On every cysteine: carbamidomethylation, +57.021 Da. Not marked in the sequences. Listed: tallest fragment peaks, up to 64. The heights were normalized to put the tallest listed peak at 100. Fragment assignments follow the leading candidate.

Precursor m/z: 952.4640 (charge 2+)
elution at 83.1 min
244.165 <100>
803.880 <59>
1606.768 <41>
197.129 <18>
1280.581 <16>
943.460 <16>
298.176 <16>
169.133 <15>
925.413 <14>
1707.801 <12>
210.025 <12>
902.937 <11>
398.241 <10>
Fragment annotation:
244.165: y2
925.413: y8
1280.581: y11
1606.768: y14
803.880: y14++
1707.801: y15
902.937: y16++
197.129: b2
298.176: b3
398.241: y4-H2O
169.133: a2
943.460: precursor-H2O++
Top hit: VPTPTQQNLSFCDATPK
Reliability: 90%
PTMs: only the fixed ones
Molecular formula: C82H130N22O28S
Bond coverage: 6 of 16
From protein: Cyclic-di-GMP receptor FimW (fimW, Q9HUK7)
Species: Pseudomonas aeruginosa
Order not fixed by the main ion series: P4-Q6, Q7-L9, S10-T15, P16-K17

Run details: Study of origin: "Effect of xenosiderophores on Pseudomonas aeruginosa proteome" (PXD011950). The sample material stems from Pseudomonas aeruginosa PAO1. Sample details: strain: PAO1; material: cell lysate; medium: iron-starvation medium. The peptides result from digestion with trypsin. Data were collected on Q Exactive.